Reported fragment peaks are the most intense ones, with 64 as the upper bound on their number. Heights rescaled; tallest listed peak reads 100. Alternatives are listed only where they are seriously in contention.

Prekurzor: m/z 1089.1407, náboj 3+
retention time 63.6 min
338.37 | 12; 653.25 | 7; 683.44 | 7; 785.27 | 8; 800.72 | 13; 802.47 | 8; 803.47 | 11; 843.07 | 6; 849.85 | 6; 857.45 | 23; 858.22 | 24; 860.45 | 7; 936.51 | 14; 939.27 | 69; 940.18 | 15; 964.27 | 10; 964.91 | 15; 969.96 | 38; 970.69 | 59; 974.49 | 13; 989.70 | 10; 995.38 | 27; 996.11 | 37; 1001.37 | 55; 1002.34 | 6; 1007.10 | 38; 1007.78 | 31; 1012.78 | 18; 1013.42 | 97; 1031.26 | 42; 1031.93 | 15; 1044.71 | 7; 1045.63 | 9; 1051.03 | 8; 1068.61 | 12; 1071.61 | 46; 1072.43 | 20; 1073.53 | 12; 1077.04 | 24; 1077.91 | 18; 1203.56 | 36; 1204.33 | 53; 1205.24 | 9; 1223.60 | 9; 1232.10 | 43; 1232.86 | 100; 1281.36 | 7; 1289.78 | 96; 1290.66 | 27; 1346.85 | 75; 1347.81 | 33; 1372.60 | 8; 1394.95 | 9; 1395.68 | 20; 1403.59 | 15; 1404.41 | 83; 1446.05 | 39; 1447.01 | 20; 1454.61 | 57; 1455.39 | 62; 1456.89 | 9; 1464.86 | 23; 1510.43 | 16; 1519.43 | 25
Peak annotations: 338.37 y2, 683.44 y5, 653.25 y11^2, 800.72 y13^2, 857.45 y14^2, 939.27 y15^2, 995.38 y16^2, 1031.26 y17^2, 1203.56 y20^2, 1232.10 y21^2, 1289.78 y22^2, 1346.85 y23^2, 1404.41 y24^2, 936.51 y24^3, 1454.61 y25^2, 1519.43 y26^2, 1013.42 y26^3, 1051.03 y27^3, 803.47 b7, 860.45 b8, 1464.86 b26^2, 785.27 b7-H2O, 1372.60 b13-NH3
Peptide candidates:
* DIETNN[Deamidated]N[Deamidated]GPFTALYNYMNSGHVQTEDYR, 50%
* DIETN[Deamidated]NN[Deamidated]GPFTALYNYMNSGHVQTEDYR, 45%
The doubt is over which residue is modified.

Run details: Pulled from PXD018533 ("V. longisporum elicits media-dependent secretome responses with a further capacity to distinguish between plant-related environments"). Organism: Verticillium longisporum. Experimental condition: strain: Vl43; material: culture supernatant (exoproteome); medium: simulated xylem medium; time: 4 days in test medium after 4 days pre-culture. Enzyme: trypsin. Fragment spectra were generated by CID and measured on LTQ Orbitrap Velos. Fragment masses are of low resolution, good to about 0.5 m/z.